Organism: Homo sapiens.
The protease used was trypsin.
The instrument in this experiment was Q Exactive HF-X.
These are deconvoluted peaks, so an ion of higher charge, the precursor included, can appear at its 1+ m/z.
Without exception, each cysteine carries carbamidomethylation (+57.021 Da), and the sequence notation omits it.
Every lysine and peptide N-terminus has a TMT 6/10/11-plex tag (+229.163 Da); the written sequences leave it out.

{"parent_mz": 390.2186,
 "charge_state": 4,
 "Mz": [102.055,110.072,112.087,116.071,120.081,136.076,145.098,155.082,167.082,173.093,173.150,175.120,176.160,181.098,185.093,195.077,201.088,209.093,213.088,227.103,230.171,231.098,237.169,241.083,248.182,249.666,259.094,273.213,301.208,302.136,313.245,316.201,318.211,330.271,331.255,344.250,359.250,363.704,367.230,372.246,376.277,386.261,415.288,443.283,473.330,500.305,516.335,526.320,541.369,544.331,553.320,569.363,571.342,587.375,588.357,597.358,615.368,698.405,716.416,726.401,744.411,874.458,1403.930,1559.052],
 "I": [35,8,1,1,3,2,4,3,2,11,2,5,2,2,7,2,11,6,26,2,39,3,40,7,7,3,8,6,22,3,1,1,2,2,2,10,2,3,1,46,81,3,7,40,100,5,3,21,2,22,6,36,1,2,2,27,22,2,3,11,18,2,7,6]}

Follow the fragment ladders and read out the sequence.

The precursor sits at m/z 390.2186 with charge 4+, so the neutral mass is 1556.845 Da.

For the y series, read from the C-terminus and start from water plus a proton (19.018):
y1 376.277: +357.259 = K(+229.16)
y2 473.330: +97.053 = P
y3 588.357: +115.027 = D
Last y ion to whole peptide (MH+): 969.50 = a gap of unknown composition

b ions in order from the N-terminus, measured from a proton (1.007):
b1 301.208: +300.201 = A with the terminal +229.16
b2 372.246: +71.038 = A
b3 443.283: +71.037 = A
b4 544.331: +101.048 = T
b5 615.368: +71.037 = A
b6 744.411: +129.043 = E

b 744.411 plus y 588.357 differs from the neutral mass plus two protons by 226.09 = possibly E + P

From these steps alone: AAATAE[gap 226.09]DPK.

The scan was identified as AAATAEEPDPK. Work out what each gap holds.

The gap of 226.09 is EP, calculated 226.095.
Total: 1556.845 Da calculated, 1556.845 Da from the precursor.

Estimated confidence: very strong
Peaks accounted for:
* 102.06 = imm. E
* 145.10 = internal-AT-28
* 155.08 = internal-AT-18
* 173.09 = internal-AT
* 185.09 = internal-PD-28
* 201.09 = internal-AE
* 209.09 = internal-EP-18
* 213.09 = internal-PD
* 227.10 = internal-EP
* 230.17 = intact tag
* 231.10 = internal-EE-28
* 237.17 = y2(2+)
* 241.08 = internal-EE-18
* 259.09 = internal-EE
* 273.21 = a1
* 301.21 = b1
* 302.14 = internal-TAE
* 344.25 = a2
* 359.25 = y1-17
* 372.25 = b2
* 376.28 = y1
* 415.29 = a3
* 443.28 = b3
* 473.33 = y2
* 516.34 = a4
* 526.32 = b4-18
* 544.33 = b4
* 587.38 = a5
* 588.36 = y3
* 597.36 = b5-18
* 615.37 = b5
* 716.42 = a6
* 726.40 = b6-18
* 744.41 = b6